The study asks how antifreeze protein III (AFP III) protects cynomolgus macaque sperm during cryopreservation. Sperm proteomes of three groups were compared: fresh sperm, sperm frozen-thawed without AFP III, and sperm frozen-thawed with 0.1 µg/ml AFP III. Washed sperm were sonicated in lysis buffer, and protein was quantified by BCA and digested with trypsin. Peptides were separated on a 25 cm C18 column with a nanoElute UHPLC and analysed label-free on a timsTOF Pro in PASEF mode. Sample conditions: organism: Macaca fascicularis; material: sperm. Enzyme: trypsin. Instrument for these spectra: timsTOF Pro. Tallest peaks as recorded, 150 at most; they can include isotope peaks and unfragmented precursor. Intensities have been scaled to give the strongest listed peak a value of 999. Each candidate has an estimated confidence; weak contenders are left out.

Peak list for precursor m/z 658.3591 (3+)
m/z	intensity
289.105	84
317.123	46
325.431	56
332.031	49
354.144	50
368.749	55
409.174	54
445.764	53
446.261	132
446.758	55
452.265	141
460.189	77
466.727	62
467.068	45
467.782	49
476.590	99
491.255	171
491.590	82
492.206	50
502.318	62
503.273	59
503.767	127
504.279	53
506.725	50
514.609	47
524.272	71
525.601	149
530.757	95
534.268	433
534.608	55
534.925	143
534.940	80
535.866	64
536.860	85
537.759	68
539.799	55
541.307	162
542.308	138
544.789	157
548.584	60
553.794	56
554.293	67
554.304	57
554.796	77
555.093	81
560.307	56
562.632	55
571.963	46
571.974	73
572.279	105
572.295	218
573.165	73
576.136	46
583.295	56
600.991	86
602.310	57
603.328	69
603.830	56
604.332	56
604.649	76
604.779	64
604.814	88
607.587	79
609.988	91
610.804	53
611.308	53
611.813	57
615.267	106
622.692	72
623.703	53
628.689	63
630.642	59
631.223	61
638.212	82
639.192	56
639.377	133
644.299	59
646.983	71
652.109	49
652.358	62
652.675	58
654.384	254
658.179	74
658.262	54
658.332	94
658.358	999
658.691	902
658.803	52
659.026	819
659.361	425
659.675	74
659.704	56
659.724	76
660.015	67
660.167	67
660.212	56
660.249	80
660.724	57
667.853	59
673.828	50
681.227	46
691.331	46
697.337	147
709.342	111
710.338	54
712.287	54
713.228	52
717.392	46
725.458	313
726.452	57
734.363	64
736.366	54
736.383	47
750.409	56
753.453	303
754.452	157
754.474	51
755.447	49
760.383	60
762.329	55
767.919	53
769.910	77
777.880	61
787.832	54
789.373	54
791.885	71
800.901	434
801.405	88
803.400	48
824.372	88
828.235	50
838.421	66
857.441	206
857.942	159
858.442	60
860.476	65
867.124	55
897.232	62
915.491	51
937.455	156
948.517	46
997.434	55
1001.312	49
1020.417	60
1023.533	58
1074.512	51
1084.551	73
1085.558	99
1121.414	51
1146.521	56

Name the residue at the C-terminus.
K = lysine.

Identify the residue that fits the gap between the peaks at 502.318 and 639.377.
With a residue mass of 137.059, histidine (H) matches the gap of 137.059.

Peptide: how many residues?
It has 17 residues.

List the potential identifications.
{"RVGIDLVHDTVEHELIK": "99%"}

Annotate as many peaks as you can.
445.764 [b8^2] | 502.318 [y4] | 503.273 [b9^2] | 524.272 [b5-17] | 541.307 [b5] | 544.789 [b10-18^2] | 553.794 [b10^2] | 554.293 [y14^3] | 602.310 [y10-17^2] | 603.328 [b11^2] | 603.830 [b11^2+i] | 604.332 [b11^2+2i] | 610.804 [y10^2] | 611.308 [y10^2+i] | 611.813 [y10^2+2i] | 639.377 [y5] | 652.358 [p-18^3] | 652.675 [p-17^3] | 654.384 [b6] | 658.358 [p^3] | 658.691 [p^3+i] | 659.026 [p^3+2i] | 659.361 [p^3+3i] | 667.853 [b12^2] | 725.458 [a7] | 736.383 [b13^2] | 750.409 [y6-18] | 753.453 [b7] | 754.452 [b7+i] | 791.885 [b14-18^2] | 800.901 [b14^2] | 801.405 [b14^2+i] | 857.441 [b15^2] | 857.942 [b15^2+i] | 858.442 [b15^2+2i]